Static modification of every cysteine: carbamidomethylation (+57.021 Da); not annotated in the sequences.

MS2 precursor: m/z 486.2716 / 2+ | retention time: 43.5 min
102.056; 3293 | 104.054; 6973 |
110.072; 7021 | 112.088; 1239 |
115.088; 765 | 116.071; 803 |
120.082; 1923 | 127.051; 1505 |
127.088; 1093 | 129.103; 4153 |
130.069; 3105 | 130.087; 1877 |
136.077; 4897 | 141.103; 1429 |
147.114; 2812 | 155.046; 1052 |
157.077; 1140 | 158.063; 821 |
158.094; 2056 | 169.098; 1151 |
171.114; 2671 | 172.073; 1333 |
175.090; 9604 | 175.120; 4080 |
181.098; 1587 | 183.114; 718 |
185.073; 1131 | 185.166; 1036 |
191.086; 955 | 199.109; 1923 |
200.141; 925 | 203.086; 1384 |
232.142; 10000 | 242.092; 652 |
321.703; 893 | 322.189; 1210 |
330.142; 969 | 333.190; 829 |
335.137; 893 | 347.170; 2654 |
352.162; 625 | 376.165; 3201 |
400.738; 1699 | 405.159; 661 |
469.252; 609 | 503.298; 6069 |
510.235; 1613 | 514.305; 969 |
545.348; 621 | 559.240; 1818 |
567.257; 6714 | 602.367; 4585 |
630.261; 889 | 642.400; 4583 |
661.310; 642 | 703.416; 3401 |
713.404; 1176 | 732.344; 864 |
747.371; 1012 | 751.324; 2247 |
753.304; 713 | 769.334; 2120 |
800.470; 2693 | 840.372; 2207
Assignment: GNPTVGLASR (99%)
Mods: none | Chemical formula: C40H70N14O14 | Theoretical neutral mass: 970.5196 Da | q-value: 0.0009 | Source protein: Cystathionine beta-synthase (A0A8R2R3R1) | Precursor neutral mass: 970.529 Da
Explained peaks:
* 503.298 = y5
* 602.367 = y6
* 175.120 = y1
* 703.416 = y7
* 800.470 = y8
* 158.094 = y1-NH3
* 400.738 = y8(2+)
* 172.073 = b2
* 112.088 = imm. R-NH3
* 155.046 = b2-NH3
* 333.190 = y3
* 352.162 = b4-H2O

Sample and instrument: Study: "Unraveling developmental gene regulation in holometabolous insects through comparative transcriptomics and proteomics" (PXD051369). In terms of species, the sample is from Bombyx mori. The sample: material: whole animal; time: egg, freshly laid (white); stage: egg. Proteins were subjected to digestion with trypsin. Fragmentation by HCD; spectra measured on Orbitrap Exploris 480.